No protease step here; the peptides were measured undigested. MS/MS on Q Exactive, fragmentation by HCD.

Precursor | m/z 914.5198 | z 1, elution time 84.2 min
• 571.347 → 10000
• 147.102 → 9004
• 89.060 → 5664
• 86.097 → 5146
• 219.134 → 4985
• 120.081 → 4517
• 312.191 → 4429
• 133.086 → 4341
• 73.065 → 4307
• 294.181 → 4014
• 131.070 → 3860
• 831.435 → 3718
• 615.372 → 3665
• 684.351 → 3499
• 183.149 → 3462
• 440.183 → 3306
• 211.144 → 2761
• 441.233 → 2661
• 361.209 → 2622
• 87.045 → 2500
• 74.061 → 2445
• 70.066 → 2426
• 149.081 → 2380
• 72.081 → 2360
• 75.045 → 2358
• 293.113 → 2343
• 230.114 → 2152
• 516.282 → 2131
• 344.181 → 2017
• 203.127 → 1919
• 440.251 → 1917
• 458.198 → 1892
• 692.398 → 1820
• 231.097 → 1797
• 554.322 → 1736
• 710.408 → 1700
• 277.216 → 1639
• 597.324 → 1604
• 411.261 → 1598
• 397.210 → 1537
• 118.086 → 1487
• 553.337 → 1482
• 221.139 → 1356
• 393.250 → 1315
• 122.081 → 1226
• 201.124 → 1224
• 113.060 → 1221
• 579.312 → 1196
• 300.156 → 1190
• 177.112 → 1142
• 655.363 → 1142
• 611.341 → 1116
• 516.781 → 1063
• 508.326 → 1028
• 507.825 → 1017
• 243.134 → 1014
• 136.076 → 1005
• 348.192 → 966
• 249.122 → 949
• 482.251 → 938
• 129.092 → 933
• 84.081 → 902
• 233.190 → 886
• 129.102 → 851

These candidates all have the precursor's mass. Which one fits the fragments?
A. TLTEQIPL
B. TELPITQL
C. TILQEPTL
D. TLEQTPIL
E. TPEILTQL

TELPITQL, choice B. Series b and y, matched ions: 0 for A, 7 for B, 0 for C, 2 for D and 4 for E.

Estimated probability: 99%
Fragment ions:
- 70.07: imm. P
- 74.06: a1
- 86.10: imm. L/I
- 231.10: b2
- 294.18: internal PIT-H2O
- 312.19: internal PIT
- 344.18: b3
- 361.21: y3
- 440.25: internal PITQ
- 441.23: b4
- 553.34: y5-H2O
- 554.32: b5
- 571.35: y5
- 655.36: b6